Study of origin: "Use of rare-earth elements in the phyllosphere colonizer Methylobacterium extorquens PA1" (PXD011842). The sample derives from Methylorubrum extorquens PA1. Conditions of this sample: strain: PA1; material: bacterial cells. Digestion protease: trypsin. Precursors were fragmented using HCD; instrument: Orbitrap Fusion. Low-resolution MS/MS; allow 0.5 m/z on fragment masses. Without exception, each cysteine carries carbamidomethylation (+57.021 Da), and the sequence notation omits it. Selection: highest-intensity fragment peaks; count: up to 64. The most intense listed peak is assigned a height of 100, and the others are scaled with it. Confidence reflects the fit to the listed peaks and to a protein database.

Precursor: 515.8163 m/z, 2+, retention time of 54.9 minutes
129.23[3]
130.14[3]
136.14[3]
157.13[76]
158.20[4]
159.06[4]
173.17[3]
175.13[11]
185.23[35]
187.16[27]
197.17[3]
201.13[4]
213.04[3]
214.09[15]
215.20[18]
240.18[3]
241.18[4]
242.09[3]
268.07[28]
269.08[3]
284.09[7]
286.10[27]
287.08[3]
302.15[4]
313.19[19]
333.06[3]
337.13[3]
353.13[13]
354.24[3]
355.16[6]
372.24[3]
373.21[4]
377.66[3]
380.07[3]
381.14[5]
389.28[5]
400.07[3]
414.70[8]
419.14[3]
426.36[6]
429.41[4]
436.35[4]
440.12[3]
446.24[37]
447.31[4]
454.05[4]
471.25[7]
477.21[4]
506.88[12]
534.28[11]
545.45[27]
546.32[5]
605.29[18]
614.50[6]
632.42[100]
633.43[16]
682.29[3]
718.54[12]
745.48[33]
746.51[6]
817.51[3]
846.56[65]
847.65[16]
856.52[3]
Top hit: AITLSVGTIR - 0.99
PTMs: none
Monoisotopic mass: 1029.6182 Da
Error: -0.2 ppm
Share of listed intensity explained: 65%
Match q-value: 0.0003
Measured neutral mass: 1029.618 Da
Peak assignments: 157.13 [a2] | 175.13 [y1] | 185.23 [b2] | 268.07 [b3-H2O] | 286.10 [b3] | 372.24 [y3-NH3] | 389.28 [y3] | 446.24 [y4] | 447.31 [y4 M+1] | 506.88 [parent-H2O 2+] | 545.45 [y5] | 546.32 [y5 M+1] | 632.42 [y6] | 633.43 [y6 M+1] | 745.48 [y7] | 746.51 [y7 M+1] | 846.56 [y8] | 847.65 [y8 M+1] | 856.52 [b9]